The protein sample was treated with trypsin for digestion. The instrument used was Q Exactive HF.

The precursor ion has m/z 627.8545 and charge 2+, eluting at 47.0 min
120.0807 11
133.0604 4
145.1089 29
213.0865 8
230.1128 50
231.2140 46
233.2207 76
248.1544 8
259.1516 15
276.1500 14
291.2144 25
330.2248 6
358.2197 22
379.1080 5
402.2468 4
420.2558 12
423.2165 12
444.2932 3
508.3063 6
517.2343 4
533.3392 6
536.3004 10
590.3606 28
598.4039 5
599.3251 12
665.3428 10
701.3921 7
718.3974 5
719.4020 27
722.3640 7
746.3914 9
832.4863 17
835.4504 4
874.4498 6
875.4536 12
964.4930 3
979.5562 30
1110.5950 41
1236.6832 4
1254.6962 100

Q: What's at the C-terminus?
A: K, lysine.

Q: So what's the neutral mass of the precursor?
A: It comes to 1253.694 Da, via (m/z − 1.00728) × 2.

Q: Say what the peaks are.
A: precursor 1254.6962, y7 979.5562, intact tag 145.1089, y4 590.3606, y5 719.4020, y1 291.2144, y6 832.4863, b1 276.1500, y2 420.2558, b2 423.2165, Imm-F 120.0807, b3 536.3004, b4 665.3428, a1 248.1544, y5-H2O 701.3921, b5 722.3640, a3 508.3063, y3 533.3392, b6 835.4504, y2-H2O 402.2468, b7 964.4930

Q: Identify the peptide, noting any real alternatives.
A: [+144.1021]-MFLEGLEK[+144.1021], confident, 99%
Probably co-isolated: [+144.1021]-NVPSGFQC[+45.9877]PN [z=2] - y1 133.0604, y2 230.1128, b2 358.2197, y3 379.1080, b5 599.3251, b6 746.3914, b7 874.4498